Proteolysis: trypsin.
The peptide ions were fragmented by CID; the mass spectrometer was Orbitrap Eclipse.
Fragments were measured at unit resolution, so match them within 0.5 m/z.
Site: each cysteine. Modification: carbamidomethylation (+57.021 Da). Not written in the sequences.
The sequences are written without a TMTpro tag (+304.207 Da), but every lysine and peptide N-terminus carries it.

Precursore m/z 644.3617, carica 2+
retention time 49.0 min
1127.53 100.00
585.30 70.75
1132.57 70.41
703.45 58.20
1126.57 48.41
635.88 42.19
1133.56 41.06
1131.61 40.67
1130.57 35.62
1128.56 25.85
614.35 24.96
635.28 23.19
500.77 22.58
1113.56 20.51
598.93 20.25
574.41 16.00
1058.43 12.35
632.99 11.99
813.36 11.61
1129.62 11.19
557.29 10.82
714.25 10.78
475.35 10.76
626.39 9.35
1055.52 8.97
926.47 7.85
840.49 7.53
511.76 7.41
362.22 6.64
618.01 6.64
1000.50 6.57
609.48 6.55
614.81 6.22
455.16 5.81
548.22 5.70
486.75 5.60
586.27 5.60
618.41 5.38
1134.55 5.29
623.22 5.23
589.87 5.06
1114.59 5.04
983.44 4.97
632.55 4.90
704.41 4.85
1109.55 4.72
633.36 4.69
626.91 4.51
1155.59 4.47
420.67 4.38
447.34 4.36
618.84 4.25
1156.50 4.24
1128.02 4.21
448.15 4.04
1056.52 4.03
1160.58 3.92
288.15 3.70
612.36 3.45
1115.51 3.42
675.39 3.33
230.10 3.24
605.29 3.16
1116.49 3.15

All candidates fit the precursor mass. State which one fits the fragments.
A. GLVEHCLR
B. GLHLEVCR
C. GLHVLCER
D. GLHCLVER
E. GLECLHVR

Pick A, GLVEHCLR. Match counts for b and y ions: 16 for A, 7 for B, 7 for C, 7 for D and 6 for E.

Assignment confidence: near certain
Peak annotations:
288.15,y2
585.30,y4
714.25,y5
813.36,y6
926.47,y7
362.22,b1
475.35,b2
574.41,b3
703.45,b4
840.49,b5
1000.50,b6
500.77,b6²⁺
1113.56,b7
447.34,a2
675.39,a4
557.29,b7²⁺ or b3-NH3
635.28,precursor-H2O²⁺
586.27,y4+i
704.41,b4+i
1114.59,b7+i